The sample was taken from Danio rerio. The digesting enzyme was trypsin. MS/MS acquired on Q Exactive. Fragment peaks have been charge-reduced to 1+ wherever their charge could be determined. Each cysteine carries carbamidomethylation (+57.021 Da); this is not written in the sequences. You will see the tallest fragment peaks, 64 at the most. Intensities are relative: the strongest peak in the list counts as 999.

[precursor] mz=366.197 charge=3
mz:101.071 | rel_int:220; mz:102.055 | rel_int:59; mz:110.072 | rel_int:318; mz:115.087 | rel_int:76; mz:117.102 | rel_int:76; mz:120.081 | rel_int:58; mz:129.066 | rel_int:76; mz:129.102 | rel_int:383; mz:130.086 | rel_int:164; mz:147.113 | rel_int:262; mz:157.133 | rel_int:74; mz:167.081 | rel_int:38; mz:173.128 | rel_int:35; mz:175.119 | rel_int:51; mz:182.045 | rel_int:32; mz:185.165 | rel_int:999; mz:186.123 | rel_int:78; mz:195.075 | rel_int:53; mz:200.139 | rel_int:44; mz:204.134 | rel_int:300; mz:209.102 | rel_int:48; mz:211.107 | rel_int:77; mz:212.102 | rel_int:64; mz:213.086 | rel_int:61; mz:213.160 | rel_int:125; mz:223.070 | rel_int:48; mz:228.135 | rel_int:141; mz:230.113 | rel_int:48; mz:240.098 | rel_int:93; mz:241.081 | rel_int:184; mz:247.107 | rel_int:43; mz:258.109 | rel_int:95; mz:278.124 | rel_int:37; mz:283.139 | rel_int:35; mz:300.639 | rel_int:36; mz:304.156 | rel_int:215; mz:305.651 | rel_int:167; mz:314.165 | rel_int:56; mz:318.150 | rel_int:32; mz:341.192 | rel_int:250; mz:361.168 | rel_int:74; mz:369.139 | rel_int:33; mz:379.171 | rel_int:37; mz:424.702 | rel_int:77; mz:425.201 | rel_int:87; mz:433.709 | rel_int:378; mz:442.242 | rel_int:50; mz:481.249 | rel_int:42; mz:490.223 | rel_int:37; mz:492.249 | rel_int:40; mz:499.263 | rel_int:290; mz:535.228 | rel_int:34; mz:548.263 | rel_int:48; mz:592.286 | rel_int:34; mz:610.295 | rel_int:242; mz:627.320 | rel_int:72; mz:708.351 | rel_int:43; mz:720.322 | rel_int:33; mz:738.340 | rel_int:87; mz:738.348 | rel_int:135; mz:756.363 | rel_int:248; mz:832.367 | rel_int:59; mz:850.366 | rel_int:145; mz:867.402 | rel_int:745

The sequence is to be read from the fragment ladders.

Converting the precursor at m/z 366.197 (3+) to neutral mass gives 1095.569 Da.

y series (read from the C-terminus; start 19.018, water plus a proton):
y1 147.113: +128.095 = K
y2 204.134: +57.021 = G
y3 341.192: +137.058 = H
y4 442.242: +101.050 = T
y5 499.263: +57.021 = G
y6 627.320: +128.057 = Q
y7 756.363: +129.043 = E
The last y ion falls 340.21 short of MH+, which corresponds to a stretch of undetermined residues

Sequence with mass gaps: <340.21>EQGTHGK.

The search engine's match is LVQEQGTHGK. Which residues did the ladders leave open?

340.21: LVQ, 340.211 by calculation
Peptide mass: 1095.567 Da (calculated).

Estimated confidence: near certain, 99%
Annotated peaks:
147.113 → y1
204.134 → y2
341.192 → y3
442.242 → y4
499.263 → y5
627.320 → y6
314.165 → y6 2+
756.363 → y7
492.249 → y9 2+
213.160 → b2
129.102 → y1-H2O
130.086 → y1-NH3
186.123 → y2-H2O
481.249 → y5-H2O
610.295 → y6-NH3
305.651 → y6-NH3 2+
738.348 → y7-H2O
867.402 → y8-NH3
433.709 → y8-H2O 2+
185.165 → a2
200.139 → internal-VQ-CO
228.135 → internal-VQ
230.113 → internal-QE-CO
240.098 → internal-QE-H2O
258.109 → internal-QE
101.071 → Q immonium
102.055 → E immonium
110.072 → H immonium